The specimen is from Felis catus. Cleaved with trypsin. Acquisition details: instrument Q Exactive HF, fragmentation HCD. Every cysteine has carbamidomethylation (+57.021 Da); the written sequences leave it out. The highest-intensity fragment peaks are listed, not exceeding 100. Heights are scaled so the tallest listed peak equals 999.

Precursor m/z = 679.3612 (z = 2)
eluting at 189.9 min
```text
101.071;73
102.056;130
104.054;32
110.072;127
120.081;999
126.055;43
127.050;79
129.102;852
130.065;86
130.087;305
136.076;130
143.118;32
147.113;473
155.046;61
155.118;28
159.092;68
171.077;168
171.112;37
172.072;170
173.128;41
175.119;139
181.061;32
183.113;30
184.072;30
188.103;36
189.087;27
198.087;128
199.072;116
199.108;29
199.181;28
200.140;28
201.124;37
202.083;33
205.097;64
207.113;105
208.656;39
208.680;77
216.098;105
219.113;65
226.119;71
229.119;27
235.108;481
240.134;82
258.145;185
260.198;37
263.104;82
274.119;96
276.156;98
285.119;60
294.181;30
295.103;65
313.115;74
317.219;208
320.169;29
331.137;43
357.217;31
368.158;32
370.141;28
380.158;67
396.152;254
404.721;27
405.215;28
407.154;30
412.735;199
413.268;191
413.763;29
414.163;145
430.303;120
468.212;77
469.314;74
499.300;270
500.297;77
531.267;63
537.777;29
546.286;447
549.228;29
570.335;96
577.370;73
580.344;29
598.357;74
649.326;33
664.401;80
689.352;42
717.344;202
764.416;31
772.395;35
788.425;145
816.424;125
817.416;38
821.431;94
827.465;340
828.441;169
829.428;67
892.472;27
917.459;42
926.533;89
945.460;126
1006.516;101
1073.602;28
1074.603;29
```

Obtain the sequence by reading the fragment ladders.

The precursor ion at m/z 679.3612 carries charge 2+, so its neutral mass is 1356.708 Da.

y series, reading in from the C-terminus, initial value water plus a proton (19.018):
y1 147.113: +128.095 = K
y2 260.198: +113.085 = L/I
y3 317.219: +57.021 = G
y4 430.303: +113.084 = L/I
y5 577.370: +147.067 = F
y6 664.401: +87.031 = S
y7 827.465: +163.064 = Y
y8 926.533: +99.068 = V
Final y -> MH+: 431.18 = a stretch of undetermined residues

The steps fix [431.18 Da]VYSFLGLK, where a mass stands for residues that they leave open. Read L as L or I.

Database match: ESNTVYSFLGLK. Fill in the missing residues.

ESNT weighs 431.165, for the gap of 431.18.
Peptide mass: 1356.693 Da (calculated).

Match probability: 99%
Assignments: {"102.056": "a1", "120.081": "imm(F)", "129.102": "y1-H2O", "130.087": "y1-NH3", "136.076": "imm(Y)", "147.113": "y1", "189.087": "a2", "199.072": "b2-H2O", "260.198": "y2", "313.115": "b3-H2O", "317.219": "y3", "405.215": "int SFLG", "414.163": "b4-H2O", "430.303": "y4", "577.370": "y5", "664.401": "y6", "827.465": "y7", "926.533": "y8"}